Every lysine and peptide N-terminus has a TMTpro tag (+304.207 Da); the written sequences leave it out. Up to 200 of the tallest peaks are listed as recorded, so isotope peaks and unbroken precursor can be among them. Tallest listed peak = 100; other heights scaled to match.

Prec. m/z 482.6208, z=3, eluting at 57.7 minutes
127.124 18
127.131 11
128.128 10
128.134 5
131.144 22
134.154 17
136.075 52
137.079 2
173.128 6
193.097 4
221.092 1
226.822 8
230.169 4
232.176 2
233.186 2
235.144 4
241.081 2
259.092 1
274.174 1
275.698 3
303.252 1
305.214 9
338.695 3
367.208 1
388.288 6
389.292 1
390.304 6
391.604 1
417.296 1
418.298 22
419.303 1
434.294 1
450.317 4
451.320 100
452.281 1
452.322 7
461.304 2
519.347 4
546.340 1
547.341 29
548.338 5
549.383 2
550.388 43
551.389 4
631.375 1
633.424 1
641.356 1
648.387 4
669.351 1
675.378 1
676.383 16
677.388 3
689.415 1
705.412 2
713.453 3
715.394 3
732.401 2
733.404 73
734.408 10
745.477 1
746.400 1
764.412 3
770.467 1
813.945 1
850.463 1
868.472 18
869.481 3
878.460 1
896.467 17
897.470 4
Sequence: LEEGYVK - 0.99
Elemental formula: C54[13C]14H110N10[15N]4O19; Backbone bonds with an ion: 6 of 6; Measured neutral mass: 1444.841 Da; Order not shown by the fragments: none
Identified fragments: 451.32: y1 | 733.40: b4 | 136.08: imm Y | 550.39: y2 | 547.34: b2 | 418.30: b1 | 131.14: reporter | 868.47: a5 | 127.12: reporter | 896.47: b5 | 134.15: reporter | 676.38: b3 | 127.13: reporter | 734.41: b4 M+1 | 128.13: reporter | 305.21: whole tag | 452.32: y1 M+1 | 390.30: a1 | 128.13: reporter | 897.47: b5 M+1 | 193.10: int. GY-CO | 519.35: a2 | 648.39: a3 | 551.39: y2 M+1 | 715.39: b4-H2O | 677.39: b3 M+1 | 713.45: y3 | 275.70: y2++ | 869.48: a5 M+1 | 137.08: imm Y M+1 | 705.41: a4 | 241.08: int. EE-H2O | 419.30: b1 M+1 | 259.09: int. EE | 878.46: b5-H2O | 221.09: int. GY | 770.47: y4 | 434.29: y1-NH3

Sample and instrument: Proteolysis: trypsin. The instrument in this experiment was Orbitrap Fusion Lumos.